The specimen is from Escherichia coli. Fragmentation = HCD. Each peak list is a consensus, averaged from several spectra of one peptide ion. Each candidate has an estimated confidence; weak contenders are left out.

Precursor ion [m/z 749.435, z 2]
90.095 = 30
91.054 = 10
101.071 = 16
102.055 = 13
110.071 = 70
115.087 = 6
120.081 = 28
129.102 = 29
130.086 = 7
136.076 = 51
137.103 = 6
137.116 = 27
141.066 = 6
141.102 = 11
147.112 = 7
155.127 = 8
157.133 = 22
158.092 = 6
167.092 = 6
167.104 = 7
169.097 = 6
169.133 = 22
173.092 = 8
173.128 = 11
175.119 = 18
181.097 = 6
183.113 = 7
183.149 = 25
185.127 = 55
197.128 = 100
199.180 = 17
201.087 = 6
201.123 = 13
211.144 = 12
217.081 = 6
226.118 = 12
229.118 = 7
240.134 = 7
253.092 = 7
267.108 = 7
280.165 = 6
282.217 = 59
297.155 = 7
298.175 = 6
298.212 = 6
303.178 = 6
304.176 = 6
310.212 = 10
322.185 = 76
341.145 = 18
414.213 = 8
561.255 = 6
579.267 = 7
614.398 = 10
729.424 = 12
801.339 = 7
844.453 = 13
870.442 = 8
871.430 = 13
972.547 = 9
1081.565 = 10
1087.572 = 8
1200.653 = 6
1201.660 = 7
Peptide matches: {"ALILDKDDVVQLR": "99%"}
Formula: C66H116N18O21; Explained intensity: 19%; Protein match: Multidrug resistance protein MdtE (mdtE, P37636); Residues whose order the peaks leave open: A1-L2, V9-L12
Fragment annotation:
90.095 = 30 unassigned
91.054 = 10 unassigned
101.071 = 16 imm Q
102.055 = 13 unassigned
110.071 = 70 unassigned
115.087 = 6 unassigned
120.081 = 28 unassigned
129.102 = 29 unassigned
130.086 = 7 unassigned
136.076 = 51 unassigned
137.103 = 6 unassigned
137.116 = 27 unassigned
141.066 = 6 unassigned
141.102 = 11 unassigned
147.112 = 7 unassigned
155.127 = 8 unassigned
157.133 = 22 a2
158.092 = 6 y1-NH3
167.092 = 6 unassigned
167.104 = 7 unassigned
169.097 = 6 unassigned
169.133 = 22 unassigned
173.092 = 8 unassigned
173.128 = 11 unassigned
175.119 = 18 y1
181.097 = 6 unassigned
183.113 = 7 unassigned
183.149 = 25 unassigned
185.127 = 55 b2
197.128 = 100 unassigned
199.180 = 17 unassigned
201.087 = 6 unassigned
201.123 = 13 unassigned
211.144 = 12 unassigned
217.081 = 6 unassigned
226.118 = 12 unassigned
229.118 = 7 unassigned
240.134 = 7 unassigned
253.092 = 7 unassigned
267.108 = 7 unassigned
280.165 = 6 unassigned
282.217 = 59 unassigned
297.155 = 7 unassigned
298.175 = 6 unassigned
298.212 = 6 b3
303.178 = 6 unassigned
304.176 = 6 unassigned
310.212 = 10 unassigned
322.185 = 76 unassigned
341.145 = 18 unassigned
414.213 = 8 y7-NH3^2
561.255 = 6 unassigned
579.267 = 7 unassigned
614.398 = 10 y5
729.424 = 12 y6
801.339 = 7 unassigned
844.453 = 13 y7
870.442 = 8 unassigned
871.430 = 13 unassigned
972.547 = 9 y8
1081.565 = 10 unassigned
1087.572 = 8 y9
1200.653 = 6 y10
1201.660 = 7 y10 13C